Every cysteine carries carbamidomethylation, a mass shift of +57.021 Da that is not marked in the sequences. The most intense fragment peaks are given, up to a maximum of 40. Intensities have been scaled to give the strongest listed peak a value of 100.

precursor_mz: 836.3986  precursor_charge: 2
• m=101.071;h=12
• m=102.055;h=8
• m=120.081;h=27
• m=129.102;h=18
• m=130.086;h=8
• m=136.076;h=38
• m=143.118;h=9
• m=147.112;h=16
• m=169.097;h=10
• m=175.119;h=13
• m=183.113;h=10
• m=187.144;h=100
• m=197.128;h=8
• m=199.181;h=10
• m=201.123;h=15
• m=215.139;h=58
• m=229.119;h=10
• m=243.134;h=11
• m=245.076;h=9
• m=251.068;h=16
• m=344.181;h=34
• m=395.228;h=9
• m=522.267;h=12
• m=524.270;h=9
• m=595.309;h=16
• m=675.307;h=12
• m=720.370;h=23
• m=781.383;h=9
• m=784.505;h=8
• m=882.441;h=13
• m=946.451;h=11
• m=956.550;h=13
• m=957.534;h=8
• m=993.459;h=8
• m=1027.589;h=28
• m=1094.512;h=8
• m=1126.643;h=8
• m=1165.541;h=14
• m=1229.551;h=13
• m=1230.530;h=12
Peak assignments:
| m/z | ion |
|---|---|
| 147.112 | y1 +K |
| 395.228 | y3 +TF |
| 524.270 | y4 +E |
| 595.309 | y5 +A |
| 781.383 | y6 +W |
| 882.441 | y7 +T |
| 1229.551 | y10 +AEM[Oxidation] |
| 215.139 | b2 +TL |
| 344.181 | b3 +E |
| 129.102 | y1-H2O |
| 130.086 | y1-NH3 |
| 1094.512 | y9-CH4SO |
| 197.128 | b2-H2O |
| 187.144 | a2 |
| 201.123 | internal-EV-CO |
| 229.119 | internal-EV |
| 243.134 | internal-LE |
| 102.055 | Imm-E |
| 120.081 | Imm-F |
Rank 1: TLEVAEM[Oxidation]TWAETFK [99%]
Mods: oxidation on M7; Molecular formula: C75H114N16O25S; Theoretical neutral mass: 1670.7862 Da; Explained intensity: 58%; Cleavages seen: 9 of 13; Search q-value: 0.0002; Organism: Chlorella vulgaris; Order not shown by the fragments: T1-L2, A5-M7, T12-F13

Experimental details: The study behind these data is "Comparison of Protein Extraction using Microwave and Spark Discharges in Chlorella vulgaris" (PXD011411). Source species: Chlorella vulgaris. Recorded for this sample: material: whole cells; treatment: spark discharge; extract: pellet; time: directly processed. The protease used was trypsin. Mass spectrometer: Q Exactive. Fragmentation method: HCD.